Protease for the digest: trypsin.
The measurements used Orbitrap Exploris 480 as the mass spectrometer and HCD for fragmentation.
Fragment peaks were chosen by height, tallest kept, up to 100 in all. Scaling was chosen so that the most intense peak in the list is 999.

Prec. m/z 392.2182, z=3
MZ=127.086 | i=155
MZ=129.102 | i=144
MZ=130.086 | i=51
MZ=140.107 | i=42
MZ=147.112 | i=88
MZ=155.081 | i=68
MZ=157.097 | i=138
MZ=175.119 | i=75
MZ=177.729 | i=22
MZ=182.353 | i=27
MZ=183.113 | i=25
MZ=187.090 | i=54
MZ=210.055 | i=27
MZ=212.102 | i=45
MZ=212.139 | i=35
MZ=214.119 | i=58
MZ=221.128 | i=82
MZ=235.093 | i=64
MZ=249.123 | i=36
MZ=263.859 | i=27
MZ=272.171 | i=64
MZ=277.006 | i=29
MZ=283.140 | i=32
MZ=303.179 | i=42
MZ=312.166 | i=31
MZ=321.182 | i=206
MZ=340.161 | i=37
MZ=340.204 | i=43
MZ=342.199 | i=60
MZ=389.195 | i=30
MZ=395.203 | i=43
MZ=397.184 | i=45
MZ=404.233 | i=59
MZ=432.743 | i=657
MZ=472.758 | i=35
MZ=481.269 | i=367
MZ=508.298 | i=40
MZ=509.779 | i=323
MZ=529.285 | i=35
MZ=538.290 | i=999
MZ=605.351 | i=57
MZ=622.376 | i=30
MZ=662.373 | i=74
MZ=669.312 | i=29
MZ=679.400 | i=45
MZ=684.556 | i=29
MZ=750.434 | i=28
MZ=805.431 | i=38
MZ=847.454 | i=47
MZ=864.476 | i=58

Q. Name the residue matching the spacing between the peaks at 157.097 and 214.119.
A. The gap equals 57.022 and corresponds to glycine (G), which has a residue mass of 57.021.

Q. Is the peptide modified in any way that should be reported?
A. No modifications to list.

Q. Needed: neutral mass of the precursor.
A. Applying (m/z − 1.00728) × 3 yields 1173.633 Da.

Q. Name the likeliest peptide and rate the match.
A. VGGPGGAGPPRPR
How sure: 99%
Competing matches: none in contention

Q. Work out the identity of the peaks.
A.
ion	m/z
int GP-CO	127.086
a2	129.102
int GP	155.081
b2	157.097
y1	175.119
int GGP	212.102
b3	214.119
y2	272.171
int PGGA	283.140
y5-NH3++	303.179
y10+++	321.182
int PGGAG	340.161
y6++	340.204
y8++	404.233
y9++	432.743
y10-NH3++	472.758
y10++	481.269
y4-NH3	508.298
y11++	509.779
y12++	538.290
y5-NH3	605.351
y5	622.376
y6-NH3	662.373
y6	679.400
y7	750.434
y9-NH3	847.454
y9	864.476